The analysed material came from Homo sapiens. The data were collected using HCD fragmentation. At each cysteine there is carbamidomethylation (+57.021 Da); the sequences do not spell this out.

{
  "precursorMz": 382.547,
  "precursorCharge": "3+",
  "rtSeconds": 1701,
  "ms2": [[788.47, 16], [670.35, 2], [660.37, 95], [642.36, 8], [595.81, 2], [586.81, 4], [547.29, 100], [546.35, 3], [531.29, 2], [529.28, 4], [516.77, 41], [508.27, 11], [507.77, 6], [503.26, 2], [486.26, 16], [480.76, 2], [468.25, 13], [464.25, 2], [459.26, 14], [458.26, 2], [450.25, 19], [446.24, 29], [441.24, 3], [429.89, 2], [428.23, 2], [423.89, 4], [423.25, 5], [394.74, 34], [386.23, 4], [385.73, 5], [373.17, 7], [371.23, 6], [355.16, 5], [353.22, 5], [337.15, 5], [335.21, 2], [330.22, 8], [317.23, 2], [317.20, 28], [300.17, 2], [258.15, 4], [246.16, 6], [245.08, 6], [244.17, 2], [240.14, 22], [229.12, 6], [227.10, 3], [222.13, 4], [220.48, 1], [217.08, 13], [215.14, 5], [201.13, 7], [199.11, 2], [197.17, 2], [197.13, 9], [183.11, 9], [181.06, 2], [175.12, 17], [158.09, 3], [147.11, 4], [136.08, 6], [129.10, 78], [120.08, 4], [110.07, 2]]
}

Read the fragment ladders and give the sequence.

The precursor has m/z 382.547 and charge 3+, which gives a neutral mass of 1144.619 Da.

Beginning at water plus a proton (19.018), read the y ions from the C-terminus:
y1 175.12: +156.10 = R
y2 246.16: +71.04 = A
y3 317.20: +71.04 = A
y4 446.24: +129.04 = E
y5 547.29: +101.05 = T
y6 660.37: +113.08 = L/I
y7 788.47: +128.10 = K
The last y ion falls 357.16 short of MH+, which corresponds to a gap of unknown composition

Series: b; read from: N-terminus; start: a proton (1.007):
b2 229.12: +228.11 = possibly D + L/I, or E + V, or M + P
b4 486.26: +257.14 = possibly E + K, or R + T

Joining the ladders at b 229.12 and y 788.47: 129.04 = E

These singly charged ions give only part of the sequence: (228.11 Da)EKLTEAAR. Mass does not tell L from I, so L stands for either.

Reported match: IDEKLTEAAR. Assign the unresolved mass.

The gap of 228.11 is ID, calculated 228.111.
Peptide mass: 1144.609 Da (calculated).

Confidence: 99%
Assignments: 158.09 -> y1-NH3, 175.12 -> y1, 197.13 -> int. LT-H2O, 201.13 -> a2, 215.14 -> int. LT, 217.08 -> int. DE-CO, 229.12 -> b2, 240.14 -> int. EK-H2O, 245.08 -> int. DE, 246.16 -> y2, 258.15 -> int. EK, 300.17 -> y3-NH3, 317.20 -> y3, 353.22 -> int. EKL-H2O, 355.16 -> int. DEK-H2O, 371.23 -> int. EKL, 373.17 -> int. DEK, 385.73 -> y7-H2O^2, 386.23 -> y7-NH3^2, 394.74 -> y7^2, 428.23 -> y4-H2O, 446.24 -> y4, 450.25 -> y8-H2O^2, 458.26 -> a4, 459.26 -> y8^2, 468.25 -> b4-H2O, 486.26 -> b4, 507.77 -> y9-H2O^2, 508.27 -> y9-NH3^2, 516.77 -> y9^2, 529.28 -> y5-H2O, 547.29 -> y5, 642.36 -> y6-H2O, 660.37 -> y6, 788.47 -> y7